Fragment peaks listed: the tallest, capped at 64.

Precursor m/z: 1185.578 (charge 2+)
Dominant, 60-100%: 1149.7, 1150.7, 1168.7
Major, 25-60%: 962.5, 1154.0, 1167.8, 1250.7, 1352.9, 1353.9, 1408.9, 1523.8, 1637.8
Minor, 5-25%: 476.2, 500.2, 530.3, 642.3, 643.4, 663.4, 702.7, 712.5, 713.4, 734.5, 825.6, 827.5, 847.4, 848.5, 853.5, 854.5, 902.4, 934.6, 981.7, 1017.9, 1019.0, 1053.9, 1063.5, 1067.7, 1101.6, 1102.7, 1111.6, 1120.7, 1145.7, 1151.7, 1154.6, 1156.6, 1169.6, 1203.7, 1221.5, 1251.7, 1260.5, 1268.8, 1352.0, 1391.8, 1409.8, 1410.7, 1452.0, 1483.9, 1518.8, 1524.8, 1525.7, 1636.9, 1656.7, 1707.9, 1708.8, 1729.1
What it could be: {"LADEAYALN(deam)GTTPAQTYLDVDK": "98%"}
Formula: C104H160N24O39
Matched intensity: 47%
Cleavages seen: 10 of 21
Residues the ladder does not order: L1-A5, G10-T11, P13-A14, T16-L18, D19-K22
Assigned peaks: {"y4+": 476.2, "b5+": 500.2, "b6+": 663.4, "b7+": 734.5, "b8+": 847.4, "b8+ 13C": 848.5, "y7+": 853.5, "y7+ 13C": 854.5, "a9+": 934.6, "b9+": 962.5, "y8+": 981.7, "b11-H2O+": 1102.7, "y10+": 1149.7, "y10+ 13C": 1150.7, "b12-H2O+": 1203.7, "b12+": 1221.5, "y11+": 1250.7, "y11+ 13C": 1251.7, "y13+": 1408.9, "y13+ 13C": 1409.8, "y14+": 1523.8, "y14+ 13C": 1524.8, "y15+": 1636.9, "y16+": 1707.9, "y16+ 13C": 1708.8}

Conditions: The sample is from Cutibacterium granulosum DSM 20700. The digesting enzyme was trypsin. The mass spectrometer used was Orbitrap Fusion Lumos, with CID as the fragmentation method. MS2 resolution: low (0.5 m/z tolerance).